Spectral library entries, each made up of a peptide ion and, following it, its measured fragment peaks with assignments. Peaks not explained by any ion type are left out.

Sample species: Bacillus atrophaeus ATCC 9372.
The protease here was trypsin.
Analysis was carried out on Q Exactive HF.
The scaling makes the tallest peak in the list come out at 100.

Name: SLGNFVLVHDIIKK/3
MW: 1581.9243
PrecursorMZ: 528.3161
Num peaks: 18
110.0716 6 imm H
120.0805 16 imm F
129.1023 28 y1-H2O
130.0854 5 y1-NH3
147.1118 13 y1
172.0708 9 internal GN
173.1281 100 a2
201.1225 19 b2
257.1949 5 y2-H2O
275.2055 6 y2
319.1379 16 internal GNF
418.2069 6 internal GNFV
483.3096 9 y8++
519.2498 5 b5
691.9068 24 y12++
753.4601 9 y6
852.5217 14 y7
965.6022 19 y8
Match probability: 0.99